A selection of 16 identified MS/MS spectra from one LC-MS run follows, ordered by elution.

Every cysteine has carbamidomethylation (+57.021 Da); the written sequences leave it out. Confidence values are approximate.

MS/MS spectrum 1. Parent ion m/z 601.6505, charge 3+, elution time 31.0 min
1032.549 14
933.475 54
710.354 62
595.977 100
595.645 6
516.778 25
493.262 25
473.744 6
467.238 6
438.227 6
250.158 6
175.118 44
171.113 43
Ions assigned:
175.118	y1
250.158	y4++
493.262	y10++
710.354	y14++
438.227	b8++
473.744	b9++
595.645	p-H2O+++
595.977	p-NH3+++
First choice: NLRPAHEGAATGERPAR (90%)
Protein's organism: Pseudomonas putida

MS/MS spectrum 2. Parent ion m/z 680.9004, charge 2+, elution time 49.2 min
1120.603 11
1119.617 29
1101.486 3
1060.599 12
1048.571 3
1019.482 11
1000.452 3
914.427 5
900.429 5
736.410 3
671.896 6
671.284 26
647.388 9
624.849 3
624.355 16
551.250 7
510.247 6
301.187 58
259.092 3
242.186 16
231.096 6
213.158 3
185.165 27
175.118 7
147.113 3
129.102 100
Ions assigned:
147.113	y1
301.187	y3
647.388	y6
1048.571	y10
1119.617	y11
624.355	y12++
242.186	b2
129.102	y1-H2O
671.896	p-H2O++
First choice: IKASNTVAFKPGK (99%)
Protein's organism: Pseudomonas putida

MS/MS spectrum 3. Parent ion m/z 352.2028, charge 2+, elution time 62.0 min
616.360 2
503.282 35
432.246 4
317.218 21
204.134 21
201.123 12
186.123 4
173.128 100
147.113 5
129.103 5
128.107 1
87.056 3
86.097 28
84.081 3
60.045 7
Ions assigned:
147.113	y1
204.134	y2
317.218	y3
432.246	y4
503.282	y5
616.360	y6
201.123	b2
129.103	y1-H2O
186.123	y2-H2O
60.045	a1
173.128	a2
84.081	immonium K-NH3
86.097	immonium L/I
First choice: SLADIGK (98%)
Protein's organism: Pseudomonas putida

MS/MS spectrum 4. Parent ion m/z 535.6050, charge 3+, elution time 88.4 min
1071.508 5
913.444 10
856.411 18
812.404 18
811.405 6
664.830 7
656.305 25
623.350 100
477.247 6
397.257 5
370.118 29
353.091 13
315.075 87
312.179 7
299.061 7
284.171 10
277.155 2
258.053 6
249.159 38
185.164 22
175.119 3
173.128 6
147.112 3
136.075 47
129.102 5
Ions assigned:
175.119	y1
656.305	y6
812.404	y8
913.444	y9
1071.508	y11
664.830	y14++
277.155	b2
249.159	a2
136.075	immonium Y
First choice: LYGSLSATGVGHATDR (90%)
Protein's organism: Pseudomonas putida

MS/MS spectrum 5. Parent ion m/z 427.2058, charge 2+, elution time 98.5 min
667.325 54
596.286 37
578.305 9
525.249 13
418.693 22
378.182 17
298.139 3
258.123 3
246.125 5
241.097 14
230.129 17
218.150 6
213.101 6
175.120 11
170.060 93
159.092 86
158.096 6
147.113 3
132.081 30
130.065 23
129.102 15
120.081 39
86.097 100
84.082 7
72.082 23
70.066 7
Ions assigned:
147.113	y1
218.150	y2
378.182	y3
525.249	y4
596.286	y5
667.325	y6
258.123	b2
129.102	y1-H2O
230.129	a2
418.693	p-NH3++
84.082	immonium K-NH3
120.081	immonium F
159.092	immonium W
First choice: WAAFCAK (99%)
Protein's organism: Pseudomonas putida

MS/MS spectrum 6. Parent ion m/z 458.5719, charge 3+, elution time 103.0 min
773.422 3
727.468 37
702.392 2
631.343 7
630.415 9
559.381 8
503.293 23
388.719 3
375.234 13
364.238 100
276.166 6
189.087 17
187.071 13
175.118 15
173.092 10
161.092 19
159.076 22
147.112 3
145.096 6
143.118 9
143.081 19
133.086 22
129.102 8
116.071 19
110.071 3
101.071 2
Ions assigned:
175.118	y1
276.166	y2
375.234	y3
503.293	y4
631.343	y5
702.392	y6
773.422	y7
187.071	b2
159.076	a2
101.071	immonium Q
First choice: DALTAEAAQQVTR (99%)
Protein's organism: Pseudomonas putida

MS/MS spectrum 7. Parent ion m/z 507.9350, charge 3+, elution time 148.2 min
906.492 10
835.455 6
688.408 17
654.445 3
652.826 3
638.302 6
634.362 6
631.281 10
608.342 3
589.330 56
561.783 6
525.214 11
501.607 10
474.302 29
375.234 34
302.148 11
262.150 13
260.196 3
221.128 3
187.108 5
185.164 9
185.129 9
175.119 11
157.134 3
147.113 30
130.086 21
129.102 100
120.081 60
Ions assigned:
175.119	y1
262.150	y2
375.234	y3
474.302	y4
589.330	y5
302.148	b3-H2O
221.128	a2
157.134	internal AL-CO
185.129	internal AL
120.081	immonium F
First choice: FTALQSGEVDVLSR (90%)
Protein's organism: Pseudomonas putida

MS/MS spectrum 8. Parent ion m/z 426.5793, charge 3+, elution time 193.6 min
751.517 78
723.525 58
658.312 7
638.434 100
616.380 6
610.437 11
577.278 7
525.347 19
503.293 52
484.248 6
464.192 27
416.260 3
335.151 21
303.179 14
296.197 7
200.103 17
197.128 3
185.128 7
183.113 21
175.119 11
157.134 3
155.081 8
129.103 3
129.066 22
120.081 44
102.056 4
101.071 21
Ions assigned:
175.119	y1
303.179	y3
416.260	y4
503.293	y5
616.380	y6
129.066	b2
200.103	b3
101.071	a2
120.081	immonium F
First choice: GAALTTFISLAGR (99%)
Protein's organism: Pseudomonas putida

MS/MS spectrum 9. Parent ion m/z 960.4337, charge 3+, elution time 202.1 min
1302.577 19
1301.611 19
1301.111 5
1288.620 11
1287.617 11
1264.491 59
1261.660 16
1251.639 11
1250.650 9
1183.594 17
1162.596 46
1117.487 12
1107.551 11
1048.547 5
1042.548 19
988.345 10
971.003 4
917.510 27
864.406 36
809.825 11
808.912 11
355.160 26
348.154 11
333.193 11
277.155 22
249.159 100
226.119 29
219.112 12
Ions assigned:
333.193	y2
917.510	y8
1048.547	y9
1162.596	y10
1261.660	y11
277.155	b2
1264.491	b10
809.825	b13++
249.159	a2
226.119	internal PQ
355.160	internal PQE
First choice: YLDGCANHWM(+15.99)PQEVNMTADIALWK (90%)
Protein's organism: Pseudomonas putida

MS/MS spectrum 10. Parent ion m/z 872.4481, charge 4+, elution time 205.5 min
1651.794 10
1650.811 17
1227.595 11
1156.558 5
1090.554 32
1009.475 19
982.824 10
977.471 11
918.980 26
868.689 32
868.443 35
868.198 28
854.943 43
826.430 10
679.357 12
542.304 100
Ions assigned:
542.304	y6
679.357	y7
1009.475	y10
1156.558	y11
1227.595	y12
826.430	y16++
854.943	y17++
918.980	y18++
977.471	b9
1090.554	b10
1650.811	b15
868.198	p-NH3++++
868.443	p-NH3++++ iso1
868.689	p-NH3++++ iso2
First choice: RAVEGTEFSILNDAFKGPTLIAFSNEHPGAAAR (90%)
Protein's organism: Pseudomonas putida

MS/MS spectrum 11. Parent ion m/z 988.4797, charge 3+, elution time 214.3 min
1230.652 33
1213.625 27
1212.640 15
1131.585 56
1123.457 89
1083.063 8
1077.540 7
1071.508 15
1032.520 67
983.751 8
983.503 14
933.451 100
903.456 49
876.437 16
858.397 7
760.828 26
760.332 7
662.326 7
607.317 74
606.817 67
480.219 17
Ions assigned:
662.326	y6
876.437	y8
933.451	y9
1032.520	y10
1131.585	y11
1230.652	y12
1123.457	b8
760.332	b12++
1212.640	y12-H2O
1213.625	y12-NH3
606.817	y12-H2O++
607.317	y12-NH3++
First choice: HWYESWYAPNNATLVVVGDVTADEVK (90%)
Protein's organism: Pseudomonas putida

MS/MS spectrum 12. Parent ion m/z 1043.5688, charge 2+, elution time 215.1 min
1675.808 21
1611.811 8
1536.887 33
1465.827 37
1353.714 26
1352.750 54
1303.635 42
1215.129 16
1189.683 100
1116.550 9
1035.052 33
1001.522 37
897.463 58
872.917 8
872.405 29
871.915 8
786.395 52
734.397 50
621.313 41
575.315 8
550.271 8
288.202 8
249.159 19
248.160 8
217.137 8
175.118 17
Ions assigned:
248.160	y2
1189.683	y11
1352.750	y12
1465.827	y13
1536.887	y14
550.271	b5
621.313	b6
734.397	b7
897.463	b8
1035.052	p-NH3++
First choice: NIGQHALYPLFIASLAETK (90%)
Protein's organism: Pseudomonas putida

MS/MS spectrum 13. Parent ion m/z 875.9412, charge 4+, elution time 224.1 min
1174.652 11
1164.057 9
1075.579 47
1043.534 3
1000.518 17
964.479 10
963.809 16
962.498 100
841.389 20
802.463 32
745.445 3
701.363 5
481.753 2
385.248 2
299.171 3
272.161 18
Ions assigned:
745.445	y7
802.463	y8
962.498	y9
481.753	y9++
1075.579	y10
1174.652	y11
272.161	b3
385.248	b4
841.389	b15++
1164.057	b21++
299.171	internal QAV
First choice: TGIIETTFKDETETDLFGEQAVLCGGTVELVK (90%)
Protein's organism: Pseudomonas putida

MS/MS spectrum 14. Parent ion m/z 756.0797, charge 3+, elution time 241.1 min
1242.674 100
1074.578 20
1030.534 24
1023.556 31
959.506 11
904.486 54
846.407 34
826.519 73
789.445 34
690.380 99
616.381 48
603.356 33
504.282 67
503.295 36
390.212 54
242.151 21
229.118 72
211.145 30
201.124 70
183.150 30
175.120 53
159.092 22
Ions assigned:
175.120	y1
504.282	y4
603.356	y5
690.380	y6
789.445	y7
904.486	y8
1074.578	y10
1242.674	y12
183.150	internal LP-CO
201.124	internal SI
211.145	internal LP
229.118	internal LD
242.151	internal AGL
First choice: GLLPSITDNLPAGLDVSVLTDR (90%)
Protein's organism: Pseudomonas putida

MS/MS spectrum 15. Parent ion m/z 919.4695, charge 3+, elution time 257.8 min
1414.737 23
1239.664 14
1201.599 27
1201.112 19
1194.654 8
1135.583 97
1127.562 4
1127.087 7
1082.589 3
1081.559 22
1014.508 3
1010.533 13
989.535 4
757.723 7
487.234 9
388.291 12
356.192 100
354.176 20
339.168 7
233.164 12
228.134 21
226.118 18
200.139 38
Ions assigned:
388.291	y3
1010.533	y8
1081.559	y9
1194.654	y10
1414.737	y12
1135.583	y20++
1201.112	y21++
228.134	b2
356.192	b3
487.234	b4
1014.508	y18-NH3++
339.168	b3-NH3
200.139	a2
226.118	internal PQ
354.176	internal PQQ
First choice: NLQMPQQAGFNLGYIAYNVMDKIK (90%)
Protein's organism: Pseudomonas putida

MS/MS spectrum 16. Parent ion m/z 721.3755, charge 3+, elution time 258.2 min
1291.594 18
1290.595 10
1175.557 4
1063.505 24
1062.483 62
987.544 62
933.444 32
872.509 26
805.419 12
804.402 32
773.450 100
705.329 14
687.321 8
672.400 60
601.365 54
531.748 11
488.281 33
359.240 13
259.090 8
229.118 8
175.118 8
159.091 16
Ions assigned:
175.118	y1
359.240	y3
488.281	y4
601.365	y5
672.400	y6
773.450	y7
872.509	y8
987.544	y9
705.329	b6
804.402	b7
933.444	b8
1062.483	b9
531.748	b9++
1175.557	b10
1290.595	b11
687.321	b6-H2O
229.118	internal VE
259.090	internal EE
First choice: VAHFSYVEEIDVTALEALR (99%)

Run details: Origin (species): Pseudomonas putida KT2440. The sample: strain: PaW85 (KT2440 isogenic); material: whole cells; genotype: rluA deletion; medium: M9 glucose + casamino acids; time: mid-log phase. Protease for the digest: trypsin. Which instrument? LTQ Orbitrap XL.